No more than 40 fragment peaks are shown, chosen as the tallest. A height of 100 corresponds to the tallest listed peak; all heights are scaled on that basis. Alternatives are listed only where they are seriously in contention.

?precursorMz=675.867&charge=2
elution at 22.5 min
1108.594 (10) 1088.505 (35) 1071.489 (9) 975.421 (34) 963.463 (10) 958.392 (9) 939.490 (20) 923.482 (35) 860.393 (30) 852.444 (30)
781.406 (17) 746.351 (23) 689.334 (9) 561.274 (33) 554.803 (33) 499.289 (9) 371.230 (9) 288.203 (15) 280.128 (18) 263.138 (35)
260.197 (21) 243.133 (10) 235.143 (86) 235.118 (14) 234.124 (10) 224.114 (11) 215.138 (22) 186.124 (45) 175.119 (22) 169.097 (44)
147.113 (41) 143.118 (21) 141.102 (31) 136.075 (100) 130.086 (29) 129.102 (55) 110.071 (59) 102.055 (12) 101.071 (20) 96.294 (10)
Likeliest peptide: LEK(+57.02)AATYEQIK [fairly high]
Formula: C60H99N15O20 | Matched intensity: 42%
Annotation: 136.075 (immonium Y); 129.102 (y1-H2O+); 147.113 (y1+); 923.482 (y8+); 554.803 (y9++); 852.444 (y7+); 130.086 (y1-NH3+); 215.138 (a2+); 260.197 (y2+); 101.071 (immonium Q); 781.406 (y6+); 102.055 (immonium E); 1108.594 (y9+); 243.133 (b2+); 371.230 (y3-NH3+); 499.289 (b4+)

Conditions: The sample analysed here came from Escherichia coli. The sample was digested using trypsin. Run on Q Exactive, fragmented with HCD.